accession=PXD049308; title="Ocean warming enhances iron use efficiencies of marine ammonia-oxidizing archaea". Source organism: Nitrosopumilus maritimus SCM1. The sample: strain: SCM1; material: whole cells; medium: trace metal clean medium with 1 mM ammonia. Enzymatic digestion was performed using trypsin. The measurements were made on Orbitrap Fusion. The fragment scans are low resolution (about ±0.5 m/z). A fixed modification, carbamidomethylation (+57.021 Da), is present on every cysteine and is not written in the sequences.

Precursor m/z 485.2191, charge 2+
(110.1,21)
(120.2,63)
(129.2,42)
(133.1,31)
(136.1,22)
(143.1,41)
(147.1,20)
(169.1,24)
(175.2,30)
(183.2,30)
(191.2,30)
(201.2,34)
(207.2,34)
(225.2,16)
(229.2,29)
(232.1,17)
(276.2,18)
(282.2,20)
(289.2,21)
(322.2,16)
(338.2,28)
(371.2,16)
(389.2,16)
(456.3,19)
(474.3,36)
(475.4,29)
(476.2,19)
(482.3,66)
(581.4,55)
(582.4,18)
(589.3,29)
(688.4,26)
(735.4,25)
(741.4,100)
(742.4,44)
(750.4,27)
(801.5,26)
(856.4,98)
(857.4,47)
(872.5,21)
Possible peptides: {"LDCVCFR": 0.99}
Formula: C40H64N12O12S2
Error: +2.9 ppm
Intensity explained: 49%
Bonds covered: 6 of 6
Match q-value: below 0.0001
Protein match: Isocitrate dehydrogenase (NAD(+)) (Nmar_1379, A9A2N6)
Organism: Nitrosopumilus maritimus
Neutral mass: 968.424 Da
Order not shown by the fragments: none
Interpreted peaks:
175.2	y1+
322.2	y2+
482.3	y3+
581.4	y4+
741.4	y5+
856.4	y6+
229.2	b2+
389.2	b3+
371.2	b3-H2O+
201.2	a2+
120.2	imm F
582.4	y4+ M+1
742.4	y5+ M+1
857.4	y6+ M+1